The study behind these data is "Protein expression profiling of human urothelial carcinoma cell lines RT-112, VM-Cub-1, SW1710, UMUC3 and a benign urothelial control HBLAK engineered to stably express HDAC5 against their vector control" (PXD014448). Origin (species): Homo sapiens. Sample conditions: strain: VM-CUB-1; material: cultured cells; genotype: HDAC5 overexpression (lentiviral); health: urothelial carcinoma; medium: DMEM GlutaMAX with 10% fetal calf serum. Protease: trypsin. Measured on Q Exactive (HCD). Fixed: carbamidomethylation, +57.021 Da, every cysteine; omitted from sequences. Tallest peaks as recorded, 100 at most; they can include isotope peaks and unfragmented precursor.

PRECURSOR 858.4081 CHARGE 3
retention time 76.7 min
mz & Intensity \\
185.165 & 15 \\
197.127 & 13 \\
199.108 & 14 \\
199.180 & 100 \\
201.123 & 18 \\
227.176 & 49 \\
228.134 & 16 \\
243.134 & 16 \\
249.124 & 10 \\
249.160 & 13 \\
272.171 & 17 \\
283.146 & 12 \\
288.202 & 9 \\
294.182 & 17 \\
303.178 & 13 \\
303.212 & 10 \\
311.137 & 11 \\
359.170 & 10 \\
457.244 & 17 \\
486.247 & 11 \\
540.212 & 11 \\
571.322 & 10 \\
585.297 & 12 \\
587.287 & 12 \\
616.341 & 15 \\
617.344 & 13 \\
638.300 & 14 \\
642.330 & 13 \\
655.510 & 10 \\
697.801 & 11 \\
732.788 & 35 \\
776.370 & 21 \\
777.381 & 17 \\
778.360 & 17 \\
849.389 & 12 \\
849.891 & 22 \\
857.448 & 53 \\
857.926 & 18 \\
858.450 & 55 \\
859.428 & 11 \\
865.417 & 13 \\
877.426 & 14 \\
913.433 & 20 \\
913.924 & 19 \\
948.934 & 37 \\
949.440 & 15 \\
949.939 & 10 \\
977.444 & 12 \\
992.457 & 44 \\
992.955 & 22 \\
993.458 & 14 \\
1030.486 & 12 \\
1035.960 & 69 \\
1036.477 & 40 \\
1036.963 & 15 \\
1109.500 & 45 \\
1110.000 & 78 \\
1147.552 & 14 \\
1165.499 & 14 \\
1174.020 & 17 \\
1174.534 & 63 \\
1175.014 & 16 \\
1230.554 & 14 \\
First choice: LLEFSSAQGQEELFEYCNRPR (99%)
Chemical formula: C112H169N31O37S
Theoretical neutral mass: 2572.2016 Da
Precursor error: +0.3 ppm
Backbone bonds with an ion: 10 of 20
From protein: NADPH-dependent diflavin oxidoreductase 1 (NDOR1, Q9UHB4)
Precursor neutral mass: 2572.202 Da
Order not fixed by the main ion series: G9-E15, Y16-R19, P20-R21
Labelled peaks: 272.171 = y2, 865.417 = y6, 849.389 = y13²⁺, 913.433 = y14²⁺, 948.934 = y15²⁺, 992.457 = y16²⁺, 1035.960 = y17²⁺, 1109.500 = y18²⁺, 1174.020 = y19²⁺, 1230.554 = y20²⁺, 227.176 = b2, 977.444 = y7-NH3, 1165.499 = y19-NH3²⁺, 199.180 = a2, 243.134 = internal LE, 849.891 = y13²⁺ iso1, 949.440 = y15²⁺ iso1, 949.939 = y15²⁺ iso2, 992.955 = y16²⁺ iso1, 993.458 = y16²⁺ iso2, 1110.000 = y18²⁺ iso1